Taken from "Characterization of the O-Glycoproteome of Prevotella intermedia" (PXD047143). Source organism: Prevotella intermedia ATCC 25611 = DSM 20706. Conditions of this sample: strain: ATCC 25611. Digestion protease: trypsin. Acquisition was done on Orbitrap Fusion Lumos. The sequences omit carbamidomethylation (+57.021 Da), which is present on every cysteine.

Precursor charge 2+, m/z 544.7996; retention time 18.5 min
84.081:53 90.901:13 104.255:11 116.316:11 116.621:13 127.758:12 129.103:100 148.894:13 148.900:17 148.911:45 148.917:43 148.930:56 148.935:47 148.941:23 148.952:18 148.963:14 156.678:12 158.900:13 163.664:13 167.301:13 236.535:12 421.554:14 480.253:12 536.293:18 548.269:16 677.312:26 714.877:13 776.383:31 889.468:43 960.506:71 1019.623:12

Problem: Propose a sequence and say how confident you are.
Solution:
1) KALVEQTGDK - 99%

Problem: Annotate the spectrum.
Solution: 84.081 -> imm(K-NH3) | 129.103 -> y(1)-H2O | 536.293 -> p-NH3^2 | 548.269 -> y(5) | 677.312 -> y(6) | 776.383 -> y(7) | 889.468 -> y(8) | 960.506 -> y(9)

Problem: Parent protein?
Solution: Dipeptidase (CTM62_11175, A0A2G9IDE7), residues 530 to 539 (shared; other genes: 11).